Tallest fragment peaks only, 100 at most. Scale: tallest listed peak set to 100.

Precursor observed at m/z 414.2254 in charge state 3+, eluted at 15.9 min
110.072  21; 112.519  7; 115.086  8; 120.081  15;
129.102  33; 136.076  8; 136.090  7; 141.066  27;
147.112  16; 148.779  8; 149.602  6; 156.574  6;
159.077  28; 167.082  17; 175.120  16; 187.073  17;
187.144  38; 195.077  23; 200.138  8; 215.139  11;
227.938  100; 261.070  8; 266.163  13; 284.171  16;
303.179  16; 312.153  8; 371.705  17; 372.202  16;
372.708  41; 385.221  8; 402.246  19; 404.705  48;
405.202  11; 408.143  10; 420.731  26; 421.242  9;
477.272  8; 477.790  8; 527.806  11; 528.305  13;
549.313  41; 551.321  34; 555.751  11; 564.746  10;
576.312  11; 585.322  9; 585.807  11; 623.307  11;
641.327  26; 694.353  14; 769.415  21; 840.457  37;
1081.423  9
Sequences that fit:
- ADTIAKN(+0.98)ELHK 0.95
Modifications: deamidation on N7
Elemental formula: C53H89N15O19
Monoisotopic mass: 1239.6459 Da
Mass error: +6.8 ppm
Matched intensity: 34%
Cleavages seen: 8 of 10
Observed mass: 1239.654 Da
Annotation: 110.07 -> immonium H, 129.10 -> y1-H2O, 147.11 -> y1, 159.08 -> a2, 187.07 -> b2, 266.16 -> y2-H2O, 284.17 -> y2, 385.22 -> y6^2, 420.73 -> y7^2, 477.27 -> y8^2, 527.81 -> y9^2, 528.31 -> y9^2 iso1, 576.31 -> y10-H2O^2, 585.32 -> y10^2, 623.31 -> y5-H2O, 641.33 -> y5, 769.42 -> y6, 840.46 -> y7

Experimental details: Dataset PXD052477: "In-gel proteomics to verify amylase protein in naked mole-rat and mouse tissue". The study covers Mus musculus and Heterocephalus glaber. The sample: extract: in-gel tryptic digest. Digestion protease: trypsin. The instrument was Orbitrap Exploris 480, and the fragmentation method was HCD.